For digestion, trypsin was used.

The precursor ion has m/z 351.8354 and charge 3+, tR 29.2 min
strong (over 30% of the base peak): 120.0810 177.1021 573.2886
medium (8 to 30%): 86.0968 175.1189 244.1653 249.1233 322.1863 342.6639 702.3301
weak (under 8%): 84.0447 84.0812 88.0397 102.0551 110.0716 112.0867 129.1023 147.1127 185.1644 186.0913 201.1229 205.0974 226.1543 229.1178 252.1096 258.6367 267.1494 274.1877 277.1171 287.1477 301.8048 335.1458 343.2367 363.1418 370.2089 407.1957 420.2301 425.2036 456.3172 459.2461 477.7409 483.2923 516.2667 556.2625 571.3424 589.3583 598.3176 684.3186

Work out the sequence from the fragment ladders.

The neutral mass is 1052.484 Da for the 3+ precursor at m/z 351.8354.

We read the y series from the C-terminus, starting from water plus a proton (19.018):
y1 175.1189: +156.1011 = R
y2 322.1863: +147.0674 = F
y3 459.2461: +137.0598 = H
y4 516.2667: +57.0206 = G
y5 573.2886: +57.0219 = G
y6 702.3301: +129.0415 = E
Subtracting the last y ion from MH+: 351.16 = unidentified residues

Combined: (351.16 Da)EGGHFR. These steps give only the mass of each gap.

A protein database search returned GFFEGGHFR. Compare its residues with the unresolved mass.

351.16: GFF, 351.158 by calculation
The whole peptide comes to 1052.483 Da, against 1052.484 measured.

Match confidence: 99%
Fragment matches:
84.04  Imm-E-H2O
102.06  Imm-E
110.07  Imm-H
112.09  Imm-R-NH3
120.08  Imm-F
175.12  y1
177.10  a2
205.10  b2
249.12  int(FE-CO)
252.11  int(GGH)
258.64  y4++
277.12  int(FE)
287.15  y5++
322.19  y2
342.66  y6-H2O++
425.20  y7++
459.25  y3
516.27  y4
556.26  y5-NH3
573.29  y5
684.32  y6-H2O
702.33  y6
Likely also present: KGPSLDIVPK/3 at m/z 351.88, with y1 147.11, y2 244.17, b4 370.21, y4 456.32, b5 483.29, y5 571.34, b6 598.32